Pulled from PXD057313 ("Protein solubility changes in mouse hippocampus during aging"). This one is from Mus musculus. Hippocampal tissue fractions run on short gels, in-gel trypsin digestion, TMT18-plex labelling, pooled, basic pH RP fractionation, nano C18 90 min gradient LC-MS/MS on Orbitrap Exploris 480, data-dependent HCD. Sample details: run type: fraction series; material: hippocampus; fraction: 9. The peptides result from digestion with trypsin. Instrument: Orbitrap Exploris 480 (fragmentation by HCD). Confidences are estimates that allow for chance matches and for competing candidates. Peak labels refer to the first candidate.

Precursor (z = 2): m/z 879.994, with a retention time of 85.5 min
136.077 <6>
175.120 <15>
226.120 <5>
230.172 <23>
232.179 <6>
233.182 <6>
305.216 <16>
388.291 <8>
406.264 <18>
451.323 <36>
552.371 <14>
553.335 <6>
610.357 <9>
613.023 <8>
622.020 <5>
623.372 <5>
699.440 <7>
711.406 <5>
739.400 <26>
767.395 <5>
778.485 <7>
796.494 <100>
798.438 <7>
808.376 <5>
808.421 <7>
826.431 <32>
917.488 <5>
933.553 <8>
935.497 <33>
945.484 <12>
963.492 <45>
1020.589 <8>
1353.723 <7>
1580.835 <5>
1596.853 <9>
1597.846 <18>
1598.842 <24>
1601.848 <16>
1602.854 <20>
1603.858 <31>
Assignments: {"y1 +K[TMTpro]": 451.323, "y2 +T": 552.371, "y3 +F": 699.440, "y4 +P": 796.494, "y5 +H": 933.553, "y6 +S": 1020.589, "y9 +FGE": 1353.723, "b1 +[TMTpro]-T": 406.264, "b2 +F": 553.335, "b3 +G": 610.357, "b4 +E": 739.400, "b5 +S": 826.431, "b6 +H": 963.492, "y4-H2O": 778.485, "b5-H2O": 808.421, "b6-H2O": 945.484, "a4": 711.406, "a5": 798.438, "a6": 935.497, "intact tag": 305.216}
Best candidate: [TMTpro]-TFGESHPFTK[TMTpro]
Match probability: 99%
Runners-up: none found
Modifications: a TMTpro tag on the N-terminus and a TMTpro tag on K10; Molecular formula: C69[13C]14H125N15[15N]4O22; Matched intensity: 64%; Protein match: Leukotriene A-4 hydrolase (Lta4h, P24527); Organism: Mus musculus; Measured neutral mass: 1757.973 Da; Order taken from the database: none